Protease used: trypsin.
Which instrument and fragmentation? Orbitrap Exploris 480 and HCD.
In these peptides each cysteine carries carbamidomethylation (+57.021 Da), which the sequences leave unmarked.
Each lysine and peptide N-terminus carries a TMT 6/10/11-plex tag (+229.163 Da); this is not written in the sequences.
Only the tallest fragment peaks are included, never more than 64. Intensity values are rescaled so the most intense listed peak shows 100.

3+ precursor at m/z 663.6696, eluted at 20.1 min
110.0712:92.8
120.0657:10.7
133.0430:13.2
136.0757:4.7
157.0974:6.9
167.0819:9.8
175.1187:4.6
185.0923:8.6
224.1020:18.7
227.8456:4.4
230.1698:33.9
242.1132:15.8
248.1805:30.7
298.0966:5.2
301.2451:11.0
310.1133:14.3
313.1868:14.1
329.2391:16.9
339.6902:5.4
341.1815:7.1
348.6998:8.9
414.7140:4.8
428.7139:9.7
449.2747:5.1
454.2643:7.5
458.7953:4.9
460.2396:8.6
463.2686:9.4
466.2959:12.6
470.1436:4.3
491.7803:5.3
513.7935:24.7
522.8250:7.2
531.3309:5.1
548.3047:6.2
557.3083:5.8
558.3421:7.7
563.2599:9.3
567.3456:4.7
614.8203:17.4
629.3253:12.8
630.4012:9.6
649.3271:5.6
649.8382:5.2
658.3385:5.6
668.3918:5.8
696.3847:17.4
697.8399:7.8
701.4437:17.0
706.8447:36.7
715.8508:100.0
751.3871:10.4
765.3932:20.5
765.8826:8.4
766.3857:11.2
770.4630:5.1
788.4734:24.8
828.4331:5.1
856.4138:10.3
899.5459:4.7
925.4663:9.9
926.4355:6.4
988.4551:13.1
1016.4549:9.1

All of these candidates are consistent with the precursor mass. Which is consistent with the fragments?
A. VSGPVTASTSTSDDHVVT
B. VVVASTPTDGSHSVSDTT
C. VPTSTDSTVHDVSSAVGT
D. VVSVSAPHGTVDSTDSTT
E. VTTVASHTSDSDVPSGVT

VTTVASHTSDSDVPSGVT, listed as E.

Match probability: 0.99
Peak assignments: 120.0657 -> y1 | 460.2396 -> y5 | 329.2391 -> b1 | 531.3309 -> b3 | 630.4012 -> b4 | 701.4437 -> b5 | 788.4734 -> b6 | 463.2686 -> b7^2 | 513.7935 -> b8^2 | 557.3083 -> b9^2 | 614.8203 -> b10^2 | 658.3385 -> b11^2 | 715.8508 -> b12^2 | 765.3932 -> b13^2 | 770.4630 -> b6-H2O | 454.2643 -> b7-H2O^2 | 548.3047 -> b9-H2O^2 | 649.3271 -> b11-H2O^2 | 706.8447 -> b12-H2O^2 | 301.2451 -> a1 | 157.0974 -> int. GV | 167.0819 -> int. PS-H2O | 185.0923 -> int. PS | 224.1020 -> int. PSG-H2O | 242.1132 -> int. PSG | 341.1815 -> int. VPSG | 110.0712 -> imm. H | 230.1698 -> intact tag